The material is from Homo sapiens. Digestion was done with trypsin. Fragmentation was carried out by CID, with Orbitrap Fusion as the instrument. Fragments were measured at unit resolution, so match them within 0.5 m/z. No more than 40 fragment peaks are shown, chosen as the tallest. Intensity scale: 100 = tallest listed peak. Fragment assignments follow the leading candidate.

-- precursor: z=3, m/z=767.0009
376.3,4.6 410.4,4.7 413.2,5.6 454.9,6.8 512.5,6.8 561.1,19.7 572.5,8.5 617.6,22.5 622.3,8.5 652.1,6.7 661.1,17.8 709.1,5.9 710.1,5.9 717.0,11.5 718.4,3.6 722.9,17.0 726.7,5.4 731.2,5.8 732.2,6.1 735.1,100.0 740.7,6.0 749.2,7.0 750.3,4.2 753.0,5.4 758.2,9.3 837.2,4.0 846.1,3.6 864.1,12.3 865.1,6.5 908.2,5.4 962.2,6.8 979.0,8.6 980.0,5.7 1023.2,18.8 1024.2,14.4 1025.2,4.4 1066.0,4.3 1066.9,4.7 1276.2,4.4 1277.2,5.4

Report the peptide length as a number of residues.
Peptide length = 19 residues.

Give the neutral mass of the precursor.
Neutral mass: 2297.981 Da; formula: (m/z − 1.00728) × 3.

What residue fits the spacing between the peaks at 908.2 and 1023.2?
A difference of 115.0 is observed; it matches aspartate (D), residue mass 115.0.

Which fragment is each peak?
652.1 y5, 864.1 y7 +PD, 979.0 y8 +D, 1066.0 y9 +S, 1276.2 y11 +PL, 622.3 b4, 709.1 b5 +S, 837.2 b6 +Q, 908.2 b7 +A, 1023.2 b8 +D, 561.1 b9 2+ +P, 617.6 b10 2+ +L, 661.1 b11 2+ +S, 718.4 b12 2+ +D, 846.1 y7-H2O, 758.2 b13-H2O 2+ or b13-NH3 2+, 865.1 y7 M+1, 980.0 y8 M+1, 1024.2 b8 M+1

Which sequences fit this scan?
#1 (tmt)-SFSASQADPLSDPDQM(ox)NED, probability 0.90
#2 (tmt)-SFSASQADPLSDP(ox)DQMNED, probability 0.10
Localization is not certain.

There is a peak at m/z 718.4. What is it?
Identity of m/z 718.4: b12 2+ - the first 12 residues (SFSASQADPLSD), charge 2+.

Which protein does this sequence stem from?
Pro-glucagon (GCG, P01275), residues 32 to 50.

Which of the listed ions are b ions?
b4, b5, b6, b7, b8, b9, b10, b11 and b12.

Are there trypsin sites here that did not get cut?
None.